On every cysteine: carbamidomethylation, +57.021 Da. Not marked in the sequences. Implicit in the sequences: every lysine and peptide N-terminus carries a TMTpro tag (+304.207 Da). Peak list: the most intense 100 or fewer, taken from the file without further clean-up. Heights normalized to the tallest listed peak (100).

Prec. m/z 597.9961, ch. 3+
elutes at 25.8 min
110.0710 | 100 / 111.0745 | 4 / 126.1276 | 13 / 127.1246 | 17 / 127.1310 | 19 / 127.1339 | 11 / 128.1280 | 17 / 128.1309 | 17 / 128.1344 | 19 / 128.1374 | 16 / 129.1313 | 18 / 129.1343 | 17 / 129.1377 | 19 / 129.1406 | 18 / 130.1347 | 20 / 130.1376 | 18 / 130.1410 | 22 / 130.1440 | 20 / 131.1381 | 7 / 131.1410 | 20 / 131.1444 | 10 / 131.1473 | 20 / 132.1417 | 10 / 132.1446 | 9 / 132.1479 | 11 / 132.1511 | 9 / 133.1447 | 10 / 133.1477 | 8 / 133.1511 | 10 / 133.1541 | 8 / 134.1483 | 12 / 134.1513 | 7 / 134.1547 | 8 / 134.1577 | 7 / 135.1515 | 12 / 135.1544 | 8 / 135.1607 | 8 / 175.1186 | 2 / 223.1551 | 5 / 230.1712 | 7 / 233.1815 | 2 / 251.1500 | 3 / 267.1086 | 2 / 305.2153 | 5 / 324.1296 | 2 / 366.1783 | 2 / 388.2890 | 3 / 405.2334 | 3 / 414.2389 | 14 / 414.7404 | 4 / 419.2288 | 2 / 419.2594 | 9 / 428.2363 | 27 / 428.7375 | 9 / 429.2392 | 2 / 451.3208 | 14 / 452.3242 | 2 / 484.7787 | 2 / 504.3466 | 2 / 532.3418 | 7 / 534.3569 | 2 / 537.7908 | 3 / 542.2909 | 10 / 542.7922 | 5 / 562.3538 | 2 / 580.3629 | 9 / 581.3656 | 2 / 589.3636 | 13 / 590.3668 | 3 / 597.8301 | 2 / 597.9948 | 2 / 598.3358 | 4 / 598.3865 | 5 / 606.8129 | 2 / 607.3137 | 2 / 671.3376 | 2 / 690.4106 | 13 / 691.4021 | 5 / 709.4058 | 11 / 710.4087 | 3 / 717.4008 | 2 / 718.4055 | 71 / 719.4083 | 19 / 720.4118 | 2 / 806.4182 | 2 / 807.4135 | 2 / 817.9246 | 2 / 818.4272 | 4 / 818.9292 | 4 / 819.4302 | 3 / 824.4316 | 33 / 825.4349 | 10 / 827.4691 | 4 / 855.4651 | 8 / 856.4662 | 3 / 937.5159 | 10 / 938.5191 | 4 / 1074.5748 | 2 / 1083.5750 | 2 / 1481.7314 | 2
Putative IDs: {"NLGEHIDEEK": 0.99}
Mods: only the fixed ones; Chemical formula: C65[13C]14H128N16[15N]4O26; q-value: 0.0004; Protein: 2-5A-dependent ribonuclease (RNASEL, Q05823); Protein positions: 668-677; Measured neutral mass: 1790.966 Da
Interpreted peaks: 451.3208 y_1 +K, 580.3629 y_2 +E, 709.4058 y_3 +E, 824.4316 y_4 +D, 937.5159 y_5 +I, 1074.5748 y_6 +H, 537.7908 y_6++, 419.2594 b_1 +N, 532.3418 b_2 +L, 589.3636 b_3 +G, 718.4055 b_4 +E, 855.4651 b_5 +H, 428.2363 b_5++, 484.7787 b_6++ +I, 1083.5750 b_7 +D, 542.2909 b_7++, 606.8129 b_8++ +E, 671.3376 b_9++ +E, 562.3538 y_2-H2O, 806.4182 y_4-H2O, 419.2288 b_5-H2O++, 504.3466 a_2, 690.4106 a_4, 827.4691 a_5, 597.9948 parent+++, 223.1551 internal-HI-CO, 251.1500 internal-HI, 267.1086 internal-EH, 324.1296 internal-GEH, 366.1783 internal-HID, 110.0710 imm(H), 305.2153 intact tag, 126.1276 tag reporter, 127.1246 tag reporter, 127.1310 tag reporter, 127.1339 tag reporter, 128.1280 tag reporter, 128.1309 tag reporter, 128.1344 tag reporter, 128.1374 tag reporter, 129.1313 tag reporter, 129.1343 tag reporter, 129.1377 tag reporter, 129.1406 tag reporter, 130.1347 tag reporter, 130.1376 tag reporter, 130.1410 tag reporter, 130.1440 tag reporter, 131.1381 tag reporter, 131.1410 tag reporter, 131.1444 tag reporter, 131.1473 tag reporter, 132.1417 tag reporter, 132.1446 tag reporter, 132.1479 tag reporter, 132.1511 tag reporter, 133.1447 tag reporter, 133.1477 tag reporter, 133.1511 tag reporter, 133.1541 tag reporter, 134.1483 tag reporter, 134.1513 tag reporter, 134.1547 tag reporter, 134.1577 tag reporter, 135.1515 tag reporter, 135.1544 tag reporter, 135.1607 tag reporter, 111.0745 imm(H) M+1, 428.7375 b_5++ M+1, 429.2392 b_5++ M+2, 452.3242 y_1 M+1, 542.7922 b_7++ M+1, 581.3656 y_2 M+1, 590.3668 b_3 M+1, 607.3137 b_8++ M+1, 710.4087 y_3 M+1, 719.4083 b_4 M+1, 720.4118 b_4 M+2, 825.4349 y_4 M+1, 856.4662 b_5 M+1, 938.5191 y_5 M+1

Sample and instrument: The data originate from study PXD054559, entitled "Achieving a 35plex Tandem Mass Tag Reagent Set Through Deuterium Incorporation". Material from Homo sapiens was analysed. The sample: material: cells. The proteins had been digested by trypsin. The fragments were produced by HCD.